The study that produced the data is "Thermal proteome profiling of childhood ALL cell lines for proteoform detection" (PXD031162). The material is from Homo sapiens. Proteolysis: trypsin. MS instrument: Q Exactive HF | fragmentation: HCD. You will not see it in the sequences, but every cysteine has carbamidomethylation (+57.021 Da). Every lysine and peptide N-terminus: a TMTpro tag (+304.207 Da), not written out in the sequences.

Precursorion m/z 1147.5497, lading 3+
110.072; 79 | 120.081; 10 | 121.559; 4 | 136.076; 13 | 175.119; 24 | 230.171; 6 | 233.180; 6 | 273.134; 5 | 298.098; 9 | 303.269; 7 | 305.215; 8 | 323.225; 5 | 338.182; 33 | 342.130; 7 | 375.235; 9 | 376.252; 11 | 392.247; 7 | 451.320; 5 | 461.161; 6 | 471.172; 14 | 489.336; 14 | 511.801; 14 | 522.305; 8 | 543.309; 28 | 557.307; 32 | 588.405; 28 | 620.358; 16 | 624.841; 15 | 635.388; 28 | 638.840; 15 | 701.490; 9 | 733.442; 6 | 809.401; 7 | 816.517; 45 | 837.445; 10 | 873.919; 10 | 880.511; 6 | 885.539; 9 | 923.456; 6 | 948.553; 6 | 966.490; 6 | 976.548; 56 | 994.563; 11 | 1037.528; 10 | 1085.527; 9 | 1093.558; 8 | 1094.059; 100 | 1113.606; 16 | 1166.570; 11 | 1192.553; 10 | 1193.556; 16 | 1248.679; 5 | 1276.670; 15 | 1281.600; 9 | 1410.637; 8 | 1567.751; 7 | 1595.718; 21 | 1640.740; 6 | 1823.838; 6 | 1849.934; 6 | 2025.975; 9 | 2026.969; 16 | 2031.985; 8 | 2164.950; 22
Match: ALVLDCHYPEDEVGQEDEAESDIFSIR, probability 0.99
PTMs: only the fixed ones
Chemical formula: C142[13C]7H227N35[15N]2O54S
Monoisotopic mass: 3439.6050 Da
Mass error: +6.5 ppm
Share of listed intensity explained: 63%
Cleavages seen: 21 of 26
Protein: Complement component 1 Q subcomponent-binding protein, mitochondrial (C1QBP, Q07021)
Position in protein: 181-207
Residues the ladder does not order: P9-D11, G14-Q15, S21-D22, S25-I26
Fragment assignments: 110.072 = imm. H | 120.081 = imm. F | 136.076 = imm. Y | 175.119 = y1 | 298.098 = internal-CH | 305.215 = cleaved tag | 342.130 = internal-PED | 375.235 = y3 | 376.252 = b1 | 461.161 = internal-CHY | 471.172 = internal-PEDE | 489.336 = b2 | 522.305 = y4 | 557.307 = b7^2+ | 588.405 = b3 | 635.388 = y5 | 638.840 = b8^2+ | 701.490 = b4 | 809.401 = b11^2+ | 816.517 = b5 | 837.445 = y7 | 873.919 = b12^2+ | 923.456 = b13^2+ | 948.553 = a6 | 966.490 = y8 | 976.548 = b6 | 1037.528 = y9 | 1113.606 = b7 | 1166.570 = y10 | 1193.556 = b18-H2O^2+ | 1248.679 = a8 | 1276.670 = b8 | 1281.600 = y11 | 1410.637 = y12 | 1595.718 = y14 | 1823.838 = y16 | 2164.950 = y19